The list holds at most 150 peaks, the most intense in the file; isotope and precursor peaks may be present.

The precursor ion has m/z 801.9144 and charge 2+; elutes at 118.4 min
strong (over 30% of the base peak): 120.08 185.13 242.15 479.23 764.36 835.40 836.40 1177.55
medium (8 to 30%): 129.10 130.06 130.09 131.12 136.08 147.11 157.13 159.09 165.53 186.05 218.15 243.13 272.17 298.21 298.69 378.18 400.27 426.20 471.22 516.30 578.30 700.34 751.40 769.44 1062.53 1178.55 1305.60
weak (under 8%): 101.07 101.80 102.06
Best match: ALLQDNIADAVTC(cam)AK
Est. probability: 0.99
Alternative assignments: none
Mods: carbamidomethylation on C13 | Monoisotopic mass: 1601.8083 Da | Mass error: +3.7 ppm | Share of listed intensity explained: 76% | Cleavages seen: 11 of 14 | Neutral mass: 1601.814 Da | Residues whose order the peaks leave open: A1-L2, N6-I7, D9-A10
Fragment ions: 101.07 immonium Q | 129.10 y1-H2O | 130.09 y1-NH3 | 147.11 y1 | 157.13 a2 | 185.13 b2 | 218.15 y2 | 242.15 internal LQ | 298.21 b3 | 378.18 y3 | 471.22 internal LQDN | 479.23 y4 | 578.30 y5 | 751.40 b7-NH3 | 764.36 y7 | 835.40 y8 | 836.40 y8 isotope | 1062.53 y10 | 1177.55 y11 | 1178.55 y11 isotope | 1305.60 y12

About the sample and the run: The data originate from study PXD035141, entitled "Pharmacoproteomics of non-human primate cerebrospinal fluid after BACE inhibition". Organism of origin: Macaca mulatta. Experimental condition: material: cerebrospinal fluid. Digest: trypsin. Instrument used: Q Exactive. Fragmentation used: HCD.